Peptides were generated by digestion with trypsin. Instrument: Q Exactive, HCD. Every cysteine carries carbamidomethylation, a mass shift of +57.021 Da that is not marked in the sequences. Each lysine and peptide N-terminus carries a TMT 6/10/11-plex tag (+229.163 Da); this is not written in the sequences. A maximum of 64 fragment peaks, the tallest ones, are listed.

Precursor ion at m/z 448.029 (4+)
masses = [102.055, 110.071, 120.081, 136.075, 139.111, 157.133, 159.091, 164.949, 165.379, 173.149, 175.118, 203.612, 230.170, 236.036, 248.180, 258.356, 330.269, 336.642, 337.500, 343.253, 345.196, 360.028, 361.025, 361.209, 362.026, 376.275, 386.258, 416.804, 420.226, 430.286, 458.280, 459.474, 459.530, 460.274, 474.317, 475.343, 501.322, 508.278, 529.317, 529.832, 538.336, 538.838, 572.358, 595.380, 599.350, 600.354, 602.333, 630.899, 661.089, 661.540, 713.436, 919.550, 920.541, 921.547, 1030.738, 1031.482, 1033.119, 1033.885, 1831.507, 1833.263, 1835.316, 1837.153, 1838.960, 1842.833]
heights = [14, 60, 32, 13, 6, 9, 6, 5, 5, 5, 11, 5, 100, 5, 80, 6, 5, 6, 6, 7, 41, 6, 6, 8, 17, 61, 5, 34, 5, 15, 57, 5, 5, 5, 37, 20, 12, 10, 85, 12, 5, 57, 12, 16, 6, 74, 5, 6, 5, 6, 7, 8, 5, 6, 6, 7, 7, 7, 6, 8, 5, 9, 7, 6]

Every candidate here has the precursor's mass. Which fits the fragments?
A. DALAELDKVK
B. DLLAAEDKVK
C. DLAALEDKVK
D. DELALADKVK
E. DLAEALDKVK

Choice C (DLAALEDKVK). b and y ion matches: 9 for A, 8 for B, 12 for C, 5 for D and 8 for E.

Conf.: very high, 99%
Assigned peaks:
y1	376.28
y2	475.34
y3^2	416.80
y4^2	474.32
y5^2	538.84
y6^2	595.38
y7^2	630.90
b1	345.20
b2	458.28
b3	529.32
b4	600.35
b5	713.44
y5-H2O^2	529.83
a2	430.29
a3	501.32
a4	572.36
internal EDK	602.33
immonium E	102.06
cleaved tag	230.17